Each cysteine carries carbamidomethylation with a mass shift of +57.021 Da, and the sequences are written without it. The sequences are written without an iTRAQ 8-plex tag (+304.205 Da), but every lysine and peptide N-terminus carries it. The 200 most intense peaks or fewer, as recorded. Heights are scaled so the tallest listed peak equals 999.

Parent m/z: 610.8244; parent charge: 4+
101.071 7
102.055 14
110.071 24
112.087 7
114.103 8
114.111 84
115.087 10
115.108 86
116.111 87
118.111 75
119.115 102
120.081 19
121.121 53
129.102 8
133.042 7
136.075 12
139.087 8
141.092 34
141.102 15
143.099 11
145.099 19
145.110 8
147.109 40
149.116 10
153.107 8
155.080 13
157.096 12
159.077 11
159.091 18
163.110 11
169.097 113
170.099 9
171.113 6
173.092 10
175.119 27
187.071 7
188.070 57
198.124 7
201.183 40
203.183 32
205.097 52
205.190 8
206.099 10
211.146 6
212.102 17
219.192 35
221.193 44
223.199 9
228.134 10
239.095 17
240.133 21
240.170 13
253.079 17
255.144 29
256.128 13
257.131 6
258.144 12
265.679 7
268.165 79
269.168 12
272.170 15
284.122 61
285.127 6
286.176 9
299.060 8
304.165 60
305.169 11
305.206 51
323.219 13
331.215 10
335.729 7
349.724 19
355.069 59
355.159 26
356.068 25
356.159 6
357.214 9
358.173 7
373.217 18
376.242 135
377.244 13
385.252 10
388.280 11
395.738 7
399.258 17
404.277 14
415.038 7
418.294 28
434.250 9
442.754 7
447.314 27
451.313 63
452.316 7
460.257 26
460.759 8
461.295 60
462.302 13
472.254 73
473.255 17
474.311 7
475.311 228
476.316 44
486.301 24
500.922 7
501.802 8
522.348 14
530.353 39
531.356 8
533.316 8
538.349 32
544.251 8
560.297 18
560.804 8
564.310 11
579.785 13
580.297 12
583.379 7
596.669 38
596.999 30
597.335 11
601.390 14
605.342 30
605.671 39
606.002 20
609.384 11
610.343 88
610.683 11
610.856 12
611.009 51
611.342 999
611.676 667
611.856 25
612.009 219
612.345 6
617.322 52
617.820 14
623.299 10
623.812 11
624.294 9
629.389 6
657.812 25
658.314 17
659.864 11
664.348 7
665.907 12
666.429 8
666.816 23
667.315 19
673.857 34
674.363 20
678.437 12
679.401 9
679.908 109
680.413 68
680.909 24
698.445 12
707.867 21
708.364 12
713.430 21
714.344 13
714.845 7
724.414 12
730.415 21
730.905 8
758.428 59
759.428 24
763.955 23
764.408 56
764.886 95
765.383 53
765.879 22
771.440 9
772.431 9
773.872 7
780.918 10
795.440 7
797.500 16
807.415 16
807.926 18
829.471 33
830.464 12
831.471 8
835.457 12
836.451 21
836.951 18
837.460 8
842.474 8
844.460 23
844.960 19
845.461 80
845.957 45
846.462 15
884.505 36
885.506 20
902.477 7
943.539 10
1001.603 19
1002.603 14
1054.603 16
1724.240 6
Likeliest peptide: VCWVGHDSSLTVADASK
Est. probability: 90%
Modifications: only the fixed ones | Theoretical neutral mass: 2439.2678 Da | Precursor mass error: +0.3 ppm | Matched intensity: 15% | Backbone bonds with an ion: 10 of 16 | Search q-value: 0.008 | Protein match: Actin-related protein 2/3 complex subunit (C7M84_002314, A0A3R7N738) | Residues: 222-238 | Protein's organism: Penaeus vannamei | Stretches of unproven order: W3-D7, L10-T11, D14-A15
Matched peaks: 110.071 imm H, 114.103 reporter ion, 114.111 reporter ion, 115.108 reporter ion, 116.111 reporter ion, 118.111 reporter ion, 119.115 reporter ion, 121.121 reporter ion, 133.042 imm C(cam), 159.091 imm W, 404.277 b1, 451.313 y1, 452.316 y1+i, 538.349 y2, 564.310 b2, 579.785 b7(2+), 623.299 b8(2+), 657.812 b9-H2O(2+), 658.314 b9-H2O(2+)+i, 666.816 b9(2+), 667.315 b9(2+)+i, 714.344 b10-H2O(2+), 714.845 b10-H2O(2+)+i, 724.414 y4, 764.886 b11-H2O(2+), 765.383 b11-H2O(2+)+i, 765.879 b11-H2O(2+)+2i, 773.872 b11(2+), 795.440 y5

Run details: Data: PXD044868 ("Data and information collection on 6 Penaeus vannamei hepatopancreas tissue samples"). Taxonomy: Penaeus vannamei. Experimental condition: material: hepatopancreas; treatment: white spot syndrome virus infection; time: 12 h post infection. Digestion enzyme: trypsin. MS instrument: Q Exactive HF.